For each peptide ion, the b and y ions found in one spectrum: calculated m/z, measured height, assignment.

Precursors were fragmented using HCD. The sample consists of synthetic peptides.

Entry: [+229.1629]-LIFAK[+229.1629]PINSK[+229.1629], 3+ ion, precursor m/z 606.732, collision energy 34
[343.254,46] = b1
[456.338,31] = b2
[463.308,15] = y2
[516.354,100] = b5(2+)
[572.876,23] = y6(2+)
[577.351,31] = y3
[603.407,15] = b3
[608.395,23] = y7(2+)
[621.423,23] = b7(2+)
[674.444,15] = b4
[678.444,15] = b8(2+)
[681.929,46] = y8(2+)
[738.471,46] = y9(2+)
[787.488,69] = y5

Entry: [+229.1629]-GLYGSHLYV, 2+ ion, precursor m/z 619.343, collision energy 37
[118.086,2] = y1
[281.150,8] = y2
[287.192,2] = b1
[400.276,7] = b2
[422.729,71] = b6(2+)
[479.271,10] = b7(2+)
[563.339,10] = b3
[620.361,24] = b4
[707.393,100] = b5
[844.451,16] = b6

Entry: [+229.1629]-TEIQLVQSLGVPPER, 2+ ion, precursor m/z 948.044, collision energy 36
[175.119,32] = y1
[331.218,22] = b1
[401.214,8] = y3
[460.260,67] = b2
[498.267,100] = y4
[573.345,37] = b3
[597.336,6] = y5
[654.357,17] = y6
[701.403,56] = b4
[767.441,8] = y7
[814.487,47] = b5
[854.473,17] = y8
[913.556,40] = b6
[982.532,26] = y9
[1041.614,19] = b7
[1081.600,30] = y10
[1128.646,12] = b8
[1194.684,22] = y11
[1241.730,5] = b9
[1298.752,31] = b10
[1322.743,26] = y12
[1397.820,26] = b11
[1435.827,23] = y13
[1564.869,17] = y14
[1720.968,4] = b14

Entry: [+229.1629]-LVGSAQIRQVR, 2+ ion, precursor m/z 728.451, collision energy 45
[175.119,78] = y1
[274.187,12] = y2
[343.254,100] = b1
[402.246,18] = y3
[442.323,29] = b2
[499.344,17] = b3
[527.832,13] = b8(2+)
[586.376,35] = b4
[591.861,4] = b9(2+)
[657.413,35] = b5
[785.472,50] = b6
[870.527,5] = y7
[898.556,16] = b7
[957.559,18] = y8
[1014.580,6] = y9
[1054.657,12] = b8
[1113.649,6] = y10

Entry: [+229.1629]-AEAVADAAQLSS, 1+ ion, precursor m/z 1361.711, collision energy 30
[301.207,10] = b1
[430.250,26] = b2
[501.287,40] = b3
[600.355,53] = b4
[671.393,30] = b5
[786.419,100] = b6
[857.457,49] = b7
[928.494,43] = b8
[1056.552,45] = b9
[1169.636,16] = b10
[1256.668,7] = b11

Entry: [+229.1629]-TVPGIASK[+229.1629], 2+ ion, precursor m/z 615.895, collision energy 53
[331.218,100] = b1
[376.276,16] = y1
[430.286,16] = b2
[463.308,16] = y2
[534.345,14] = y3
[584.361,7] = b4
[647.429,2] = y4
[704.450,4] = y5
[801.503,6] = y6